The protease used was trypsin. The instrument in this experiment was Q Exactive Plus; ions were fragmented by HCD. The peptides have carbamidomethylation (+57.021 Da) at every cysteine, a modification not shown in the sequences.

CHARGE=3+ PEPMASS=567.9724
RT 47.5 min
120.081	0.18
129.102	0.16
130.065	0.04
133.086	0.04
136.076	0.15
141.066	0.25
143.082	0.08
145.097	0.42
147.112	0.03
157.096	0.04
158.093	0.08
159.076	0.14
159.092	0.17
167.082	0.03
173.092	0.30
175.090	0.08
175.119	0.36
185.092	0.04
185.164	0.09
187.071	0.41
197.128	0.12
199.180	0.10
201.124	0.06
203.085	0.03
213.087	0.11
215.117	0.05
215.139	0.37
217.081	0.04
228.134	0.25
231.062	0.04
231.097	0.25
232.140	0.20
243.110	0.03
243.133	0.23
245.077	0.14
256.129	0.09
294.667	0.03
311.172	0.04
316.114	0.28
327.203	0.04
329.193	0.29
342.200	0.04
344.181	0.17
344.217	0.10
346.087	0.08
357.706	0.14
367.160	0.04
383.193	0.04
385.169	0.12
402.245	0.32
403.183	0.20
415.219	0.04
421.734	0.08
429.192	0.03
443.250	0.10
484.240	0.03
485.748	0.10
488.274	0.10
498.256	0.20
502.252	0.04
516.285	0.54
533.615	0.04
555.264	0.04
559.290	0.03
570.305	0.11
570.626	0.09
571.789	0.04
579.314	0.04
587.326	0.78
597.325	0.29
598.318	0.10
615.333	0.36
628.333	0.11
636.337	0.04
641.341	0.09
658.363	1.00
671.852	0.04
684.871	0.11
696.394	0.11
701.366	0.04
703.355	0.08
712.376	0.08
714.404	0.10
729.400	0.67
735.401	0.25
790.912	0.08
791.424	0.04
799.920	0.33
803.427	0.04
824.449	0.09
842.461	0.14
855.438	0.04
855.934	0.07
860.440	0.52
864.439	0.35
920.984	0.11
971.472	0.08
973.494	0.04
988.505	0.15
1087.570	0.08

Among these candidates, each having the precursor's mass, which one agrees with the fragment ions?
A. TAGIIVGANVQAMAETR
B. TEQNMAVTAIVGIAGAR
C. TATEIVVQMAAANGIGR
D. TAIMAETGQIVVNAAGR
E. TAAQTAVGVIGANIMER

Selected: C, TATEIVVQMAAANGIGR. Matching b and y ions: 2 for A, 2 for B, 16 for C, 4 for D and 3 for E.

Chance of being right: 98%
Annotation:
- 658.363: y_7
- 587.326: y_6
- 729.400: y_8
- 516.285: y_5
- 860.440: y_9
- 145.097: a_2
- 215.139: internal-EI-CO
- 615.333: b_6
- 175.119: y_1
- 402.245: y_4
- 173.092: b_2
- 597.325: b_6-H2O
- 231.097: internal-TE
- 228.134: internal-VQ
- 243.133: internal-EI
- 232.140: y_2
- 498.256: b_5-H2O
- 403.183: b_4
- 344.181: internal-TEI
- 988.505: y_10
- 842.461: b_8
- 385.169: b_4-H2O
- 696.394: b_7-H2O
- 213.087: internal-TE-H2O
- 570.305: y_6-NH3
- 714.404: b_7
- 443.250: internal-TEIV
- 824.449: b_8-H2O
- 641.341: y_7-NH3
- 256.129: b_3-H2O
- 1087.570: y_11
- 175.090: internal-MA-CO
- 971.472: y_10-NH3
- 158.093: y_1-NH3
- 712.376: y_8-NH3
- 143.082: internal-AA
- 973.494: b_9
- 327.203: internal-VVQ
- 342.200: internal-EIV
- 415.219: internal-ATEI
- 203.085: internal-MA
- 243.110: internal-ANG